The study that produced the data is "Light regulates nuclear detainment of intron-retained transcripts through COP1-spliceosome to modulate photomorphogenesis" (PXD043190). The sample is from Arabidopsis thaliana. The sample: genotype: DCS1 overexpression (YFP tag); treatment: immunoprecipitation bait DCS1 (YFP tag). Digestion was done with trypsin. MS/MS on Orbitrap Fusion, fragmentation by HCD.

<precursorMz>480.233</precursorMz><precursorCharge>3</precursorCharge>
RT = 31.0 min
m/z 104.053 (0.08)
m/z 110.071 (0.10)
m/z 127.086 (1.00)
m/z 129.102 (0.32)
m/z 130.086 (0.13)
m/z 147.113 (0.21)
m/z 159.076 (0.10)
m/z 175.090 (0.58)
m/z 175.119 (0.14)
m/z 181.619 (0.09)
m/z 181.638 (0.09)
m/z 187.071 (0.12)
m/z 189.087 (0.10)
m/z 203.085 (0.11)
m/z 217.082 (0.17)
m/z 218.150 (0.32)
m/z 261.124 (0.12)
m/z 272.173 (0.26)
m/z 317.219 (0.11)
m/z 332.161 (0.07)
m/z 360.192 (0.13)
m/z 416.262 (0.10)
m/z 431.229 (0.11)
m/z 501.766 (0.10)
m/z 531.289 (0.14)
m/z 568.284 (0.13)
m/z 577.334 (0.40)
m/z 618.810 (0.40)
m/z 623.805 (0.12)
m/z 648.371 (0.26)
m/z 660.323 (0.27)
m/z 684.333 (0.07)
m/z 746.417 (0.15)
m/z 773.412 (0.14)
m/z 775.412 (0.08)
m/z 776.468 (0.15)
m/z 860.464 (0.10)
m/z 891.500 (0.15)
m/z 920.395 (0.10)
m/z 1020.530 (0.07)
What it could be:
1. AMTDEDKAPYVAK 99%
PTMs: none; Formula: C62H99N15O22S; Calculated mass: 1437.6810 Da; Bond coverage: 11 of 12; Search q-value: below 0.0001; Protein's organism: Arabidopsis thaliana
Marked peaks:
  104.053 imm(M)
  129.102 y1-H2O
  130.086 y1-NH3
  147.113 y1
  175.090 a2
  189.087 int TD-CO
  203.085 b2
  217.082 int TD
  218.150 y2
  261.124 int PY
  317.219 y3
  332.161 int APY
  360.192 int PYV
  431.229 int APYV
  501.766 y9-H2O 2+
  568.284 y10 2+
  577.334 y5
  618.810 y11 2+
  648.371 y6
  684.333 y12 2+
  776.468 y7
  891.500 y8
  1020.530 y9